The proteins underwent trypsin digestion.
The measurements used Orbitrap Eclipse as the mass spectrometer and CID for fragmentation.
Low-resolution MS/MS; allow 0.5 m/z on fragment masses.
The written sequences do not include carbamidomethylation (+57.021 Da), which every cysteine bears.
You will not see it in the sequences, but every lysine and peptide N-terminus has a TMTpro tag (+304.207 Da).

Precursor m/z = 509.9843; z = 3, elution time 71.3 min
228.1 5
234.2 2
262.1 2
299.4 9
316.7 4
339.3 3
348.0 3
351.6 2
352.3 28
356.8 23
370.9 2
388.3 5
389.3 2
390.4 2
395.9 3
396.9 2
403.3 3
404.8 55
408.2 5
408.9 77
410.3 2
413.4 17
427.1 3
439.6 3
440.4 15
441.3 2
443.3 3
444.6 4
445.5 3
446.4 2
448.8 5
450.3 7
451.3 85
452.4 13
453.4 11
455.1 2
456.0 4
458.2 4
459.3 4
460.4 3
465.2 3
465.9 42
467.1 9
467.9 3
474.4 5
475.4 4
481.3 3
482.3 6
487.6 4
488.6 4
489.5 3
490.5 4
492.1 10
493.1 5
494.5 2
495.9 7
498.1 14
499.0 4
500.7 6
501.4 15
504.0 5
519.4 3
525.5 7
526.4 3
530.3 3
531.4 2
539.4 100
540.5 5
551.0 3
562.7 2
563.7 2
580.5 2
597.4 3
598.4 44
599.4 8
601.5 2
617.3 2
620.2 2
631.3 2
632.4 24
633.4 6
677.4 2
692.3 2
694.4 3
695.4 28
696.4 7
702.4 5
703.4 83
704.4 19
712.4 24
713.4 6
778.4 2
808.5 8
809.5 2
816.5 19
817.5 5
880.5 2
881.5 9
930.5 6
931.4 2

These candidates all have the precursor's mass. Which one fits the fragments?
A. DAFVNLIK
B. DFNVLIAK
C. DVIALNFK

Answer: C, DVIALNFK.

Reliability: confident, 99%
Assignments: b4++ (352.3); y3++ (356.8); b5++ (408.9); y4++ (413.4); y5++ (448.8); y1+ (451.3); y1+ 13C (452.4); b6++ (465.9); b2-H2O+ (501.4); b2+ (519.4); b7++ (539.4); y2+ (598.4); y2+ 13C (599.4); b3+ (632.4); b3+ 13C (633.4); y3-H2O+ (694.4); y3-NH3+ (695.4); y3-NH3+ 13C (696.4); b4+ (703.4); b4+ 13C (704.4); y3+ (712.4); y3+ 13C (713.4); y4-NH3+ (808.5); y4-NH3+ 13C (809.5); b5+ (816.5); b5+ 13C (817.5); b6+ (930.5); b6+ 13C (931.4)